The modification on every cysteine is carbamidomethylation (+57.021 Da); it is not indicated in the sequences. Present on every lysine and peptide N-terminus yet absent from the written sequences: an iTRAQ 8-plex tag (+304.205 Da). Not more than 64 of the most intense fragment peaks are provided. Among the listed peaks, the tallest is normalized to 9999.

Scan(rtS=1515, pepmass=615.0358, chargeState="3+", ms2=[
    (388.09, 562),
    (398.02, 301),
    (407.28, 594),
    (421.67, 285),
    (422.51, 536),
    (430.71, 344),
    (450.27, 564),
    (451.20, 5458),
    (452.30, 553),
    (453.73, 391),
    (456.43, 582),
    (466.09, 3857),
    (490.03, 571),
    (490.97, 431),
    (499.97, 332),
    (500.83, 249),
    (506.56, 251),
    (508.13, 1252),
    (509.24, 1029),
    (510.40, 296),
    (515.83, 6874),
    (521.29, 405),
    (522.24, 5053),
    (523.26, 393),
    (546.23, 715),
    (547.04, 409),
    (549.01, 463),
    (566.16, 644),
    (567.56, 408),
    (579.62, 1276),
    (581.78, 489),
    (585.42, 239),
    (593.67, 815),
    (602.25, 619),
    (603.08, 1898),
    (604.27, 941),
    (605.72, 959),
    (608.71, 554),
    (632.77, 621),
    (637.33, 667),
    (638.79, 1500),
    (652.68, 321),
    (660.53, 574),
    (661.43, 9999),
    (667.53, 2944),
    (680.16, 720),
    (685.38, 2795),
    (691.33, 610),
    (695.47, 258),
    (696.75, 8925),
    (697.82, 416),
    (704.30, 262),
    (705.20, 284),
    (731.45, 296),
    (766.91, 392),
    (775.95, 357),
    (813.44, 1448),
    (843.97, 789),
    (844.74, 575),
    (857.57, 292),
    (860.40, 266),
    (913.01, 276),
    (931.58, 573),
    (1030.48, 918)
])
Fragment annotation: 451.20: y1 +K, 522.24: y2 +A, 685.38: y3 +Y, 813.44: y4 +Q, 603.08: b4, 860.40: b7 +GSL, 931.58: b8 +A, 466.09: b8++, 1030.48: b9 +V, 515.83: b9++, 579.62: b10++ +Q, 661.43: b11++ +Y, 696.75: b12++ +A, 452.30: y1 13C, 523.26: y2 13C, 604.27: b4 13C
Interpretation: AGGLGSLAVQYAK, 0.99
Chemical formula: C69[13C]14H139N21[15N]2O23 | Monoisotopic mass: 1842.0825 Da | Mass error: +1.7 ppm | Bonds covered: 7 of 12 | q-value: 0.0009 | Precursor neutral mass: 1842.086 Da | Specificity: one end was not made by the enzyme | Order taken from the database: A1-L4, G5-L7

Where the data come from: This one is from Saccharomyces cerevisiae. The proteins had been digested by trypsin. Fragment ions were generated by CID. Fragment masses are of low resolution, good to about 0.5 m/z.